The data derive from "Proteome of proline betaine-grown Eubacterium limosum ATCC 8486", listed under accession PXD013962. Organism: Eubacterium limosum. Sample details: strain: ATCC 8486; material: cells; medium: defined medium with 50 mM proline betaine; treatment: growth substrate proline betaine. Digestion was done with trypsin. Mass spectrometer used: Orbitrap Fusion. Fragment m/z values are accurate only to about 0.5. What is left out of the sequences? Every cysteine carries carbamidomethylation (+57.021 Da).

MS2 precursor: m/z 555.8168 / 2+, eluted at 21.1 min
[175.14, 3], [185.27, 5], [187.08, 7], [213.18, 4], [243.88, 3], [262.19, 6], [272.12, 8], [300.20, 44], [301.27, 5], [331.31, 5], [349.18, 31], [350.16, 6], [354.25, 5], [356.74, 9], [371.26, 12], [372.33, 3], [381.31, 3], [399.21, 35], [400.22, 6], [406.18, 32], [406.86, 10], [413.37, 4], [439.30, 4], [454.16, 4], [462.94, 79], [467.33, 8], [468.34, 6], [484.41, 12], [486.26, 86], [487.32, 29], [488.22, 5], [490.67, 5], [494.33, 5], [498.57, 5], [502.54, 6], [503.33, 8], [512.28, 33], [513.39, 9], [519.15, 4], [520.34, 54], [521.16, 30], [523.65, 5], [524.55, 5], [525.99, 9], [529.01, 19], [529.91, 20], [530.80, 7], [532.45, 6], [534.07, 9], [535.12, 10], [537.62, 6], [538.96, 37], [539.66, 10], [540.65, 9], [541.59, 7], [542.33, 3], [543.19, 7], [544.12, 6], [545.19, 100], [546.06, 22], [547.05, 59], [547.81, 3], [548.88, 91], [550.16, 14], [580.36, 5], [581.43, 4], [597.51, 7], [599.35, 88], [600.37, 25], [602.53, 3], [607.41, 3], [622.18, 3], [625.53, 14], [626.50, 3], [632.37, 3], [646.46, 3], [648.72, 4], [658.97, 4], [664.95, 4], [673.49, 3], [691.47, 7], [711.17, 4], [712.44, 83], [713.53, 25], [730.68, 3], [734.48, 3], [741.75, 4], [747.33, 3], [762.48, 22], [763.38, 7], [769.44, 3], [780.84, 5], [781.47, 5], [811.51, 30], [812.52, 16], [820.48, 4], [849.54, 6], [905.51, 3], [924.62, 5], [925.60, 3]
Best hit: GEIVILHSSR - near certain
Modified residues: none | Elemental formula: C48H83N15O15 | Calculated mass: 1109.6193 Da | Explained intensity: 55% | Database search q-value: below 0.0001 | Neutral mass: 1109.619 Da | Stretches of unproven order: G1-E2
What each peak is: [(175.14, "y1"), (187.08, "b2"), (262.19, "y2"), (272.12, "a3"), (300.20, "b3"), (349.18, "y3"), (350.16, "y3 iso1"), (356.74, "y6²⁺"), (371.26, "a4"), (381.31, "b4-H2O"), (399.21, "b4"), (400.22, "b4 iso1"), (406.18, "y7²⁺"), (462.94, "y8²⁺"), (486.26, "y4"), (487.32, "y4 iso1"), (494.33, "b5-H2O"), (512.28, "b5"), (513.39, "b5 iso1"), (547.05, "precursor-H2O²⁺"), (599.35, "y5"), (600.37, "y5 iso1"), (607.41, "b6-H2O"), (625.53, "b6"), (626.50, "b6 iso1"), (712.44, "y6"), (713.53, "y6 iso1"), (762.48, "b7"), (763.38, "b7 iso1"), (811.51, "y7"), (812.52, "y7 iso1"), (849.54, "b8"), (924.62, "y8"), (925.60, "y8 iso1")]